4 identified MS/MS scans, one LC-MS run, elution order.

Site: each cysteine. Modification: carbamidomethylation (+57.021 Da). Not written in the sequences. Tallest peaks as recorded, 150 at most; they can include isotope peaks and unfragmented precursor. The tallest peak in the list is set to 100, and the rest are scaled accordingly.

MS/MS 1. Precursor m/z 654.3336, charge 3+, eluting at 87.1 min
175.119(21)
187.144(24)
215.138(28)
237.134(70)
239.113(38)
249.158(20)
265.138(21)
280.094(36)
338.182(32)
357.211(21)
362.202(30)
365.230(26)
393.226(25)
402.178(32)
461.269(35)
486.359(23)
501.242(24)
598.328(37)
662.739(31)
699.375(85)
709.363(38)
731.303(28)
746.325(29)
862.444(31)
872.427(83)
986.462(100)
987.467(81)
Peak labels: 362.202 -> y3 +TNK | 461.269 -> y4 +V | 598.328 -> y5 +H | 699.375 -> y6 +T | 862.444 -> y7 +Y | 393.226 -> b4 | 709.363 -> b8 | 872.427 -> b9 +Y | 986.462 -> b10 +N | 365.230 -> a4 | 237.134 -> VH internal | 239.113 -> HT internal | 338.182 -> VHT internal | 402.178 -> YTH internal | 501.242 -> YTHV internal | 987.467 -> b10 isotope
Candidate peptides: {"GVVHTTGGYNLYTHVTNK": "99%"}

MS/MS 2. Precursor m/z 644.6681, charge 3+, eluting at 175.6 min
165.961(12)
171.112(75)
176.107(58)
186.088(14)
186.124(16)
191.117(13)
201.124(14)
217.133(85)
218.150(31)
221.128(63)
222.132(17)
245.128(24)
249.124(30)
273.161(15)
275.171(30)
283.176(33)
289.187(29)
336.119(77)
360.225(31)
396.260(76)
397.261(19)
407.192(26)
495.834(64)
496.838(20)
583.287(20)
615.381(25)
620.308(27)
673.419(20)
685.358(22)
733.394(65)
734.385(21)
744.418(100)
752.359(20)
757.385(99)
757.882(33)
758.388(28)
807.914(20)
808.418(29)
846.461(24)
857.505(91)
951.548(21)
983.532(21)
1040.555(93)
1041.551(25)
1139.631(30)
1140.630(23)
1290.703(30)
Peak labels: 218.150 -> y2 +AK | 289.187 -> y3 +A | 360.225 -> y4 +A | 620.308 -> y6 +ME | 733.394 -> y7 +I | 846.461 -> y8 +L | 983.532 -> y9 +H | 1040.555 -> y10 +G | 1139.631 -> y11 +V | 685.358 -> y13^2+ +TE | 757.385 -> y15^2+ +GS | 807.914 -> y16^2+ +T | 171.112 -> b2 +VA | 201.124 -> y2-NH3 | 757.882 -> y15^2+ isotope | 758.388 -> y15^2+ 2nd isotope | 808.418 -> y16^2+ isotope | 1041.551 -> y10 isotope | 1140.630 -> y11 isotope
Candidate peptides: {"VAFTGSTEVGHLIMEAAAK": "99%"}

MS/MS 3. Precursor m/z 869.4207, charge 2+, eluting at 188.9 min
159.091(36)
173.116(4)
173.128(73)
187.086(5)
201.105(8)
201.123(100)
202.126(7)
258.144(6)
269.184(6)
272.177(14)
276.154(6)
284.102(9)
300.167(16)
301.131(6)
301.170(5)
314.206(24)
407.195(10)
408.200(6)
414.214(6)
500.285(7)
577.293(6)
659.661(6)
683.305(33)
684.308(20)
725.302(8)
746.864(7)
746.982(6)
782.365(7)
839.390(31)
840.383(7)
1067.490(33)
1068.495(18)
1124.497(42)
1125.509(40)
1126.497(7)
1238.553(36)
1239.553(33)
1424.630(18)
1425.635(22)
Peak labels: 276.154 -> y2 +EK | 407.195 -> y3 +M | 683.305 -> y5 +FE | 839.390 -> y7 +GV | 1067.490 -> y9 +PM | 1124.497 -> y10 +G | 1238.553 -> y11 +N | 1424.630 -> y12 +W | 201.123 -> b2 +TV | 314.206 -> b3 +I | 500.285 -> b4 +W | 258.144 -> y2-H2O | 173.128 -> a2 | 272.177 -> IW-CO internal | 300.167 -> IW internal | 301.131 -> WN internal | 414.214 -> IWN internal | 159.091 -> W immonium | 202.126 -> b2 isotope | 301.170 -> IW internal isotope | 408.200 -> y3 isotope | 684.308 -> y5 isotope | 1068.495 -> y9 isotope | 1125.509 -> y10 isotope | 1239.553 -> y11 isotope | 1425.635 -> y12 isotope
Candidate peptides: {"TVIWNGPMGVFEMEK": "99%"}

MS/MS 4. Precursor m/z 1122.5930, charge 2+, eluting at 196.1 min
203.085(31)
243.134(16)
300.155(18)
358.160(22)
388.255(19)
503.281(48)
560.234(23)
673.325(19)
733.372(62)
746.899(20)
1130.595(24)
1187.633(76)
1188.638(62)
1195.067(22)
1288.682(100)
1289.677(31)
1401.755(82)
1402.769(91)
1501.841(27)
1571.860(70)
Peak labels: 388.255 -> y4 | 503.281 -> y5 +D | 733.372 -> y7 +TE | 1130.595 -> y11 | 1187.633 -> y12 +G | 1288.682 -> y13 +T | 1401.755 -> y14 +L | 1571.860 -> y16 +AV | 203.085 -> b2 +AM | 560.234 -> b5 +LED | 673.325 -> b6 +I | 243.134 -> LE internal | 300.155 -> DIA internal | 358.160 -> LED internal | 1188.638 -> y12 isotope | 1289.677 -> y13 isotope | 1402.769 -> y14 isotope
Candidate peptides: {"AMLEDIAVLTGGQVITEDAGLK": "90%"}

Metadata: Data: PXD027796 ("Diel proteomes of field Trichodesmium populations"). The enzyme used for digestion was trypsin. MS used: Q Exactive HF.